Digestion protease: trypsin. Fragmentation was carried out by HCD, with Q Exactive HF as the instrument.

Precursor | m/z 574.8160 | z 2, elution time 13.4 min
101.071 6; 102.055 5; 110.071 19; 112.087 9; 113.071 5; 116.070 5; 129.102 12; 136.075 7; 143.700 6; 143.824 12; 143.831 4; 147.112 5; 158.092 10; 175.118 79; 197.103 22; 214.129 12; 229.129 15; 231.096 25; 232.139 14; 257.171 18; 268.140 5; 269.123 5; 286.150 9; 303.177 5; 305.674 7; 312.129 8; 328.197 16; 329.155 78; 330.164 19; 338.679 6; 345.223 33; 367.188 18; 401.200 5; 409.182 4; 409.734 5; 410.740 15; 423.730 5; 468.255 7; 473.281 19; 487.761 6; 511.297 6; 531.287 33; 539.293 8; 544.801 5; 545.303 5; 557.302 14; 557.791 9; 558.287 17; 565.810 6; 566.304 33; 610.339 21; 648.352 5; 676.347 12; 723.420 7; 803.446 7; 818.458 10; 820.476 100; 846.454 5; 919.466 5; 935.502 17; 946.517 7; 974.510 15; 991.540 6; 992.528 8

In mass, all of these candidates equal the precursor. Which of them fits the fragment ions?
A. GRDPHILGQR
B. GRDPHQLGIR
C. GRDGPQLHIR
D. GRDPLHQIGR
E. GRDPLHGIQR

E
Per candidate, the matched b and y ions number 16 for A, 11 for B, 9 for C, 18 for D and 20 for E.

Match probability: 99%
Identified fragments: 175.12 = y1, 303.18 = y2, 473.28 = y4, 610.34 = y5, 305.67 = y5 2+, 723.42 = y6, 820.48 = y7, 410.74 = y7 2+, 935.50 = y8, 468.26 = y8 2+, 214.13 = b2, 329.16 = b3, 539.29 = b5, 676.35 = b6, 338.68 = b6 2+, 367.19 = b7 2+, 846.45 = b8, 423.73 = b8 2+, 974.51 = b9, 487.76 = b9 2+, 158.09 = y1-NH3, 286.15 = y2-NH3, 803.45 = y7-NH3, 197.10 = b2-NH3, 312.13 = b3-NH3, 409.18 = b4-NH3, 330.16 = b6-NH3 2+, 511.30 = a5, 648.35 = a6, 818.46 = a8, 946.52 = a9, 565.81 = p-H2O 2+, 566.30 = p-NH3 2+, 101.07 = immonium Q, 110.07 = immonium H, 112.09 = immonium R-NH3